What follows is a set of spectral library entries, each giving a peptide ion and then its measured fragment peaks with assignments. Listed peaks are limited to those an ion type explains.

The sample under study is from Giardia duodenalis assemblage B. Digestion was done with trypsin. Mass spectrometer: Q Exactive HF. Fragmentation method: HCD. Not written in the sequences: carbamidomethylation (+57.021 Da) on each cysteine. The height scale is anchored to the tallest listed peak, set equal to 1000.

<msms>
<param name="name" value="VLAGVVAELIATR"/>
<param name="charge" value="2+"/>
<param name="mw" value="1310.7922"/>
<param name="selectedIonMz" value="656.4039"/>
<x>175.119 185.128 185.165 213.160 228.134 242.150 256.165 276.167 284.196 313.223 327.202 341.218 347.203 412.293 440.285 460.289 573.371 702.414 773.452 872.519 971.586 1028.607 1099.646</x>
<intensity>147 39 1000 682 355 88 74 75 91 163 230 292 133 175 140 105 171 247 670 989 120 388 717</intensity>
<annotation>"y1" "internal LA" "a2" "b2" "internal AGV" "internal LAG" "internal GVV" "y2" "b3" "a4" "internal AGVV" "b4" "y3" "a5" "b5" "y4" "y5" "y6" "y7" "y8" "y9" "y10" "y11"</annotation>
</msms>
Estimated probability: 0.99

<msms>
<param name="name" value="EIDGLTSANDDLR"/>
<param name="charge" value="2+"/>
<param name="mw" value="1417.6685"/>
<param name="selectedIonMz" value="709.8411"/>
<x>175.119 215.139 225.123 288.203 340.152 397.173 415.184 632.305 703.337 790.371 891.419 1061.517 1176.549</x>
<intensity>229 725 347 480 188 290 156 176 164 491 1000 173 371</intensity>
<annotation>"y1" "a2" "b2-H2O" "y2" "b3-H2O" "b4-H2O" "b4" "y5" "y6" "y7" "y8" "y10" "y11"</annotation>
</msms>
Estimated probability: 0.99

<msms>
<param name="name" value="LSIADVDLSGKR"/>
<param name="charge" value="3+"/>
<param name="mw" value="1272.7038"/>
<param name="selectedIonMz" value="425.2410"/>
<x>157.133 159.076 173.128 175.119 183.112 185.128 187.071 187.107 201.123 215.102 280.678 300.156 330.130 338.191 360.235 387.186 387.725 401.166 445.239 447.267 471.751 480.758 537.301 560.354 580.817 675.378 774.441 889.473 960.512</x>
<intensity>221 41 1000 166 66 159 113 99 523 78 51 114 38 41 114 46 194 72 170 314 43 453 107 277 97 567 214 407 493</intensity>
<annotation>"internal IA-CO" "internal AD-CO" "a2" "y1" "b2-H2O" "internal IA" "internal AD" "internal DV-CO" "b2" "internal DV" "y5++" "internal IAD" "internal DVD" "y6++" "y3" "internal SIAD" "y7++" "internal ADVD" "y8++" "y4" "y9-H2O++" "y9++" "y10++" "y5" "y11++" "y6" "y7" "y8" "y9"</annotation>
</msms>
Estimated probability: 0.99